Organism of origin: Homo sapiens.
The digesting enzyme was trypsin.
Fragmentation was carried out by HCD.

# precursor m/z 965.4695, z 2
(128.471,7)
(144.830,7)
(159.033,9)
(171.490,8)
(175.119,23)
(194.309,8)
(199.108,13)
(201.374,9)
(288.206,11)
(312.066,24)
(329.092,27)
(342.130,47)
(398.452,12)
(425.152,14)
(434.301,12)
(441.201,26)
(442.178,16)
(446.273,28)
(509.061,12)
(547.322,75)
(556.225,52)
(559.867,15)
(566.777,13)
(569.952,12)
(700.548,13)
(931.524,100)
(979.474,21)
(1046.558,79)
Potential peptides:
1) (+42.01)-C(+57.02)QLPEDVDPTSVTSALR | 90%
Mods: acetylation on the N-terminus and carbamidomethylation on C1
Molecular formula: C80H132N22O31S
Calculated mass: 1928.9150 Da
Error: +4.9 ppm
Intensity explained: 66%
Bond coverage: 6 of 16
Protein's organism: Homo sapiens
Precursor neutral mass: 1928.924 Da
Identified fragments: 175.119 (y1); 288.206 (y2); 446.273 (y4); 547.322 (y5); 931.524 (y9); 1046.558 (y10); 199.108 (internal PT); 342.130 (internal PED); 441.201 (internal PEDV); 556.225 (internal PEDVD)